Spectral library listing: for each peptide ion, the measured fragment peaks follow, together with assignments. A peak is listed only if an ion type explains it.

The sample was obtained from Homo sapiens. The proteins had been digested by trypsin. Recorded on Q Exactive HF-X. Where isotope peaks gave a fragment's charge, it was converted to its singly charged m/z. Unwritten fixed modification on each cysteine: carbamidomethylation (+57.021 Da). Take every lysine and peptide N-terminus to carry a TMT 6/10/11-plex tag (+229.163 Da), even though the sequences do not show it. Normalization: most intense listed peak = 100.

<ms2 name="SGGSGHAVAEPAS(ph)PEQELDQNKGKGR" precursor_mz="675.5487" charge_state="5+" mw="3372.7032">
<mass>101.0712 102.0552 110.0715 175.1194 230.1709 317.2031 374.2248 575.3003 684.3645 712.3592 755.4019 783.3969 854.4706 882.4675 953.5028 1082.5461 1245.7828 1473.8947 1713.9739 1730.9961 1957.0941 2026.1130 2097.1516 2194.2058</mass>
<height>10 22 60 21 67 8 6 39 48 100 10 77 8 24 14 11 24 7 8 14 30 53 12 32</height>
<label>"imm Q" "imm E" "imm H" "y1" "cleaved tag" "b1" "b2" "b5" "a6" "b6" "a7" "b7" "a8" "b8" "b9" "b10" "y7" "y9" "y11-NH3" "y11" "y13" "y14-H3PO4" "y15-H3PO4" "y16-H3PO4"</label>
</ms2>
Match probability: 0.99